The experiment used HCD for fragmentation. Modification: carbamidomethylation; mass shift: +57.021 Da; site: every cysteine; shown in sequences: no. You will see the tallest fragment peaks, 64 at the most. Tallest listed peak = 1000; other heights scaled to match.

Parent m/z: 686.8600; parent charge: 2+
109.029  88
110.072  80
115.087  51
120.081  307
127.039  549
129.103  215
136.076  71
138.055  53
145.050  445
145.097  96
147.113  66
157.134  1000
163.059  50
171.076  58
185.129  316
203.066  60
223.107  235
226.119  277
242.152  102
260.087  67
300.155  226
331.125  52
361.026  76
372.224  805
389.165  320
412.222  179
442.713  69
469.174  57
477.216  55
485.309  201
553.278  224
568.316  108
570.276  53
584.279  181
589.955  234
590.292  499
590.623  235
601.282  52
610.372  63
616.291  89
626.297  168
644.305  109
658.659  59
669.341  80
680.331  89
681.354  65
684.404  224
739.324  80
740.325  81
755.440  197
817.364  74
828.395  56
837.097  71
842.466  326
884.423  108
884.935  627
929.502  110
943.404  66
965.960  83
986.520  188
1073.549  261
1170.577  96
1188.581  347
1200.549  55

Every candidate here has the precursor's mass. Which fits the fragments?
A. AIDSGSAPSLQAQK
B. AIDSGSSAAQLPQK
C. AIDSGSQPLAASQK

Answer: B

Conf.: 99%
Fragment annotation:
m/z 129.103: y1-H2O
m/z 147.113: y1
m/z 157.134: a2
m/z 185.129: b2
m/z 260.087: int. DSG
m/z 300.155: b3
m/z 372.224: y3
m/z 485.309: y4
m/z 684.404: y6
m/z 755.440: y7
m/z 842.466: y8
m/z 929.502: y9
m/z 986.520: y10
m/z 1073.549: y11
m/z 1170.577: y12-H2O
m/z 1188.581: y12